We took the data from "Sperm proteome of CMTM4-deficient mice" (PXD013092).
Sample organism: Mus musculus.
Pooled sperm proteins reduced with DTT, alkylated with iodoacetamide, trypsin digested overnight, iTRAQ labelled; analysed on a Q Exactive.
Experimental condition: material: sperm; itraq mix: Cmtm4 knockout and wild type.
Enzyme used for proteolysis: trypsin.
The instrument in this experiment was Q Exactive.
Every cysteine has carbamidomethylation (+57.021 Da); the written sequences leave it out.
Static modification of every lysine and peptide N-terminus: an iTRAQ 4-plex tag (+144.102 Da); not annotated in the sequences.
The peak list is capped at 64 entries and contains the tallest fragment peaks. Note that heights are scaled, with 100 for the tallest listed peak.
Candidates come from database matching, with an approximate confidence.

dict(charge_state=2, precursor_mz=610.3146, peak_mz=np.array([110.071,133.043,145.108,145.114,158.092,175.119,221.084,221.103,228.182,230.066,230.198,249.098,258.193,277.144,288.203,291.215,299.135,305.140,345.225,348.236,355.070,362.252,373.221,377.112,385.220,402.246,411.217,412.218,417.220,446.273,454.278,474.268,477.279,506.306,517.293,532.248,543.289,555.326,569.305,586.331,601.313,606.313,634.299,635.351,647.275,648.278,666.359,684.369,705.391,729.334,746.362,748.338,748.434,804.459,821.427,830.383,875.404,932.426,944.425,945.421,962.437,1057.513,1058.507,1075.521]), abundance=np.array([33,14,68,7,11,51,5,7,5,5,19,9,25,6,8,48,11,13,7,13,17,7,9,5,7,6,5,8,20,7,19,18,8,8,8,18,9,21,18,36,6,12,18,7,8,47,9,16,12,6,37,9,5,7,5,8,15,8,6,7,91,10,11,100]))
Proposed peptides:
1. LSECPSNLR [0.99]
Formula: C47[13C]3H86N15[15N]O17S | Calculated monoisotopic mass: 1218.6149 Da | Mass error: -0.2 ppm | Matched intensity: 47% | Cleavages seen: 7 of 8 | Protein match: Glycosylphosphatidylinositol anchored molecule like 2 (Gml2, G5E8L7) | Protein positions: 63-71 | Taxon: Mus musculus | Precursor neutral mass: 1218.615 Da | Stretches of unproven order: P5-S6
Identified fragments: imm C(cam) at 133.043 | tag ion at 145.108 | y1-NH3+ at 158.092 | y1+ at 175.119 | a1+ at 230.198 | b1+ at 258.193 | y2+ at 288.203 | internal-PSN at 299.135 | b2+ at 345.225 | internal-SEC at 377.112 | y3-NH3+ at 385.220 | y3+ at 402.246 | internal-PSNL at 412.218 | a3+ at 446.273 | b3+ at 474.268 | y5-NH3+ at 569.305 | y5+ at 586.331 | prec-H2O++ at 601.313 | b4+ at 634.299 | y6-NH3+ at 729.334 | y6+ at 746.362 | y7+ at 875.404 | b7+ at 932.426 | y8-H2O+ at 944.425 | y8-H2O+ iso1 at 945.421 | y8+ at 962.437